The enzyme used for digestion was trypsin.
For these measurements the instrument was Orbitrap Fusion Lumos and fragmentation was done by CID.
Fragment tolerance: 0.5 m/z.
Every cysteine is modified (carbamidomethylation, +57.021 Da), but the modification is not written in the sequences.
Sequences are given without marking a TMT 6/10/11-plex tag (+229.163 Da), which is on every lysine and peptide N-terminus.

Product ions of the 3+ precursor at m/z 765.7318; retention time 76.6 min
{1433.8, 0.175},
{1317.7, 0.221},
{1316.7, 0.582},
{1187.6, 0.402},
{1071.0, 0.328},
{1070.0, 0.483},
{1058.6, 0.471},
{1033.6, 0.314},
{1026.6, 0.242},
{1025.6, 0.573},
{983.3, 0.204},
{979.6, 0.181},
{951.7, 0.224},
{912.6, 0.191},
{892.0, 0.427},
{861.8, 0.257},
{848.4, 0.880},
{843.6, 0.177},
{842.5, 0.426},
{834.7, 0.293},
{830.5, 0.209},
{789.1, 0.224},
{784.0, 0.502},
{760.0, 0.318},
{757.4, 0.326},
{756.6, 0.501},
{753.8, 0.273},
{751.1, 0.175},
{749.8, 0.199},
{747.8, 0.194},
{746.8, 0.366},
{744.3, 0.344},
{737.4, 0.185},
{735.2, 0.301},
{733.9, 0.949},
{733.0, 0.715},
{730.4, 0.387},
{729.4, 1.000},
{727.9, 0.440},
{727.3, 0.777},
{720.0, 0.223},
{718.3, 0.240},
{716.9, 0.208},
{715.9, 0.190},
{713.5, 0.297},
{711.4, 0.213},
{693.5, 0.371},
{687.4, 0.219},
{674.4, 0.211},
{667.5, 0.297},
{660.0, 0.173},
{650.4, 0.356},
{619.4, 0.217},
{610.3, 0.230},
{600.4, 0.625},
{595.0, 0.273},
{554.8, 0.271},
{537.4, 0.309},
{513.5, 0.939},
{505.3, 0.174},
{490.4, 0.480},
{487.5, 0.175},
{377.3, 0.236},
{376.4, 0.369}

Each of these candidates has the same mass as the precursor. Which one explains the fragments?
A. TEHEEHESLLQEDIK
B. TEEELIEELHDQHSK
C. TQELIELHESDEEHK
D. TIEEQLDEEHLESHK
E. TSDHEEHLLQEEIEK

Answer: D

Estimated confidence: very strong, 99%
Marked peaks:
376.4 → y1
490.4 → y6^2+
513.5 → y2
554.8 → y7^2+
600.4 → y3
619.4 → y8^2+
674.4 → a4
711.4 → y4-18
727.3 → b10^2+
729.4 → y4
730.4 → y4 isotope
760.0 → p-18^3+
784.0 → b11^2+
830.5 → b5
842.5 → y5
843.6 → y5 isotope
848.4 → b12^2+
892.0 → b13^2+
951.7 → b14-18^2+
979.6 → y6
983.3 → y14^2+
1058.6 → b7
1187.6 → b8
1316.7 → b9
1317.7 → b9 isotope